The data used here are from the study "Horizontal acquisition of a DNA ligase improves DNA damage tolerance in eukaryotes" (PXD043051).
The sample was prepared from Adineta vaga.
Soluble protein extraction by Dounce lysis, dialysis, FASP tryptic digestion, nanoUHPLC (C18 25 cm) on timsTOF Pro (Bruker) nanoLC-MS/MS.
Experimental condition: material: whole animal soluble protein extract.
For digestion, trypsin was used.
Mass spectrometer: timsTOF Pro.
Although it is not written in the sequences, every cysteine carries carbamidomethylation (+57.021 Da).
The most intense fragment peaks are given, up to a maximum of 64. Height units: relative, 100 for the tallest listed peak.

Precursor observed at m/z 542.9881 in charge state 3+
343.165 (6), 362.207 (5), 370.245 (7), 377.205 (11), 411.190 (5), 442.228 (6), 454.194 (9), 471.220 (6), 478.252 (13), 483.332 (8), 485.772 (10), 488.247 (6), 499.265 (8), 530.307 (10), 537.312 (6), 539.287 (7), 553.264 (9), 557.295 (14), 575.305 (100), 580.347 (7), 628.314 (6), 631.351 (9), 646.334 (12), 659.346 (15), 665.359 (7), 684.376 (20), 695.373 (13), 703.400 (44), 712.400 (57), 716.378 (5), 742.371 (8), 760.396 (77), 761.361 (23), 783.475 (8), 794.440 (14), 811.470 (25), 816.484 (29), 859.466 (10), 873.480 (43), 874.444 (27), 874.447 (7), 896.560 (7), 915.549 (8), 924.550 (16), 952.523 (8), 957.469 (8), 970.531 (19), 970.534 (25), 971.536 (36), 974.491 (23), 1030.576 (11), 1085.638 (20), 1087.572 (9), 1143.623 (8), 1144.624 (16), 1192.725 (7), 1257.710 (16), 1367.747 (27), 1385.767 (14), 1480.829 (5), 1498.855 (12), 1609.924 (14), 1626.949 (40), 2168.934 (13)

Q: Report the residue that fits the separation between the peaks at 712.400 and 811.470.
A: Gap 99.070: valine (V), residue mass 99.068.

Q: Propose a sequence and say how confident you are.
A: KLQLNDVIKPTTEK
Est. probability: 99%

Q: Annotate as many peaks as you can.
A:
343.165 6 internal LND
362.207 5 none
370.245 7 b3
377.205 11 y3
411.190 5 none
442.228 6 internal LNDV
454.194 9 none
471.220 6 internal QLND
478.252 13 y4
483.332 8 b4
485.772 10 none
488.247 6 none
499.265 8 none
530.307 10 none
537.312 6 parent-NH3+++
539.287 7 none
553.264 9 none
557.295 14 y5-H2O
575.305 100 y5
580.347 7 b5-NH3
628.314 6 none
631.351 9 none
646.334 12 none
659.346 15 none
665.359 7 none
684.376 20 y12-H2O++
695.373 13 b6-NH3
703.400 44 y6
712.400 57 b6
716.378 5 none
742.371 8 none
760.396 77 none
761.361 23 none
783.475 8 a7
794.440 14 b7-NH3
811.470 25 b7
816.484 29 y7
859.466 10 none
873.480 43 none
874.444 27 none
874.447 7 none
896.560 7 a8
915.549 8 y8
924.550 16 b8
952.523 8 none
957.469 8 none
970.531 19 none
970.534 25 none
971.536 36 none
974.491 23 none
1030.576 11 y9
1085.638 20 none
1087.572 9 none
1143.623 8 none
1144.624 16 y10
1192.725 7 none
1257.710 16 y11
1367.747 27 y12-H2O
1385.767 14 y12
1480.829 5 b13
1498.855 12 y13
1609.924 14 none
1626.949 40 parent
2168.934 13 none
Likely co-fragmented peptide: LPITENQIR, 2+, precursor 542.31. Ions: y4 530.307, y5 659.346, y6 760.396, y7 873.480, y8 970.534